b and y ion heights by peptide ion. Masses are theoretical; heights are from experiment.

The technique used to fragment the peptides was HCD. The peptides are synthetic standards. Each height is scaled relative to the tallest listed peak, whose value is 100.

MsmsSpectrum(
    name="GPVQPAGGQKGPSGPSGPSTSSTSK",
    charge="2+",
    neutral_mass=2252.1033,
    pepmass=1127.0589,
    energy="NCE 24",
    mz_values=np.array([1871.909, 1774.857, 1744.861, 1703.819, 1646.798, 1589.777, 1461.718, 1459.729, 1402.707, 1333.623, 1276.602, 1218.623, 1161.601, 1092.517, 1054.006, 1050.022, 1035.495, 1010.490, 1000.488, 977.516, 936.458, 920.495, 852.413, 851.411, 795.392, 794.389, 792.400, 697.336, 664.341, 610.304, 607.320, 550.298, 509.257, 422.225, 382.208, 254.150, 155.081]),
    intensity_values=np.array([19, 3, 3, 7, 4, 4, 11, 6, 6, 34, 19, 12, 8, 13, 12, 8, 10, 5, 28, 16, 100, 28, 6, 11, 3, 9, 10, 3, 4, 6, 5, 6, 8, 6, 16, 4, 3]),
    label=["y21", "y20", "b20", "y19", "y18", "y17", "y16", "b17", "b16", "y15", "y14", "b14", "b13", "y12", "b24 2+", "y23 2+", "y11", "b23 2+", "y22 2+", "b11", "y21 2+", "b10", "y19 2+", "y9", "y17 2+", "y8", "b9", "y7", "b8", "y6", "b7", "b6", "y5", "y4", "b4", "b3", "b2"]
)

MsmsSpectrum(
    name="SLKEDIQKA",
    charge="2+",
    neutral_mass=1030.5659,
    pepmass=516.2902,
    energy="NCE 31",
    mz_values=np.array([831.457, 814.430, 703.362, 686.372, 574.320, 573.288, 472.774, 471.766, 459.293, 458.261, 416.232, 407.719, 346.208, 329.218, 287.148, 230.150, 218.150, 201.123]),
    intensity_values=np.array([100, 57, 74, 52, 29, 47, 17, 4, 17, 27, 91, 29, 14, 4, 1, 2, 79, 43]),
    label=["y7", "b7", "y6", "b6", "y5", "b5", "y8 2+", "b8 2+", "y4", "b4", "y7 2+", "b7 2+", "y3", "b3", "b5 2+", "y4 2+", "y2", "b2"]
)

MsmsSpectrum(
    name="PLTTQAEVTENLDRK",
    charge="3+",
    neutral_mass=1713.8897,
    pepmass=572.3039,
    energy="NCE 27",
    mz_values=np.array([1103.569, 974.527, 875.458, 840.446, 809.426, 774.410, 752.884, 741.378, 702.360, 651.836, 645.368, 612.335, 587.807, 552.288, 541.298, 487.767, 438.233, 418.241, 387.709, 312.192, 303.214, 211.144, 147.113]),
    intensity_values=np.array([4, 6, 15, 8, 28, 11, 100, 12, 24, 12, 12, 6, 5, 7, 7, 4, 8, 5, 3, 5, 8, 25, 12]),
    label=["y9", "y8", "y7", "b8", "y14 2+", "y6", "y13 2+", "b7", "y12 2+", "y11 2+", "y5", "b6", "y10 2+", "y9 2+", "b5", "y8 2+", "y7 2+", "y3", "y6 2+", "b3", "y2", "b2", "y1"]
)

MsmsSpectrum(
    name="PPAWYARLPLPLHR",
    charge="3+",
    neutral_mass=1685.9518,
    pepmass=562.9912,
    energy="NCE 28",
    mz_values=np.array([845.536, 795.457, 756.927, 746.930, 732.452, 711.412, 688.398, 631.856, 618.372, 615.293, 583.329, 536.841, 526.787, 522.315, 501.322, 478.261, 452.229, 425.262, 421.719, 366.729, 266.150, 261.661, 195.113, 175.119]),
    intensity_values=np.array([2, 100, 7, 38, 4, 27, 4, 1, 13, 1, 4, 3, 1, 9, 1, 3, 2, 1, 4, 2, 3, 4, 4, 12]),
    label=["y7", "y13 2+", "b13 2+", "y12 2+", "y6", "y11 2+", "b12 2+", "b11 2+", "y10 2+", "b5", "b10 2+", "y9 2+", "b9 2+", "y4", "y8 2+", "b8 2+", "b4", "y3", "b7 2+", "y6 2+", "b3", "y4 2+", "b2", "y1"]
)

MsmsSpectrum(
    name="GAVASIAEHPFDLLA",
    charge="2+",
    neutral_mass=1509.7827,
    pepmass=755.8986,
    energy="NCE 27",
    mz_values=np.array([1308.658, 1283.663, 1212.626, 1195.574, 1125.594, 1080.547, 1012.510, 941.473, 836.426, 812.430, 675.371, 654.833, 642.335, 598.291, 499.287, 386.203, 299.171, 228.134, 203.139]),
    intensity_values=np.array([100, 26, 38, 57, 18, 9, 35, 8, 18, 10, 16, 42, 8, 26, 10, 15, 25, 60, 42]),
    label=["b13", "y12", "y11", "b12", "y10", "b11", "y9", "y8", "b9", "y7", "y6", "b13 2+", "y12 2+", "b12 2+", "b6", "b5", "b4", "b3", "y2"]
)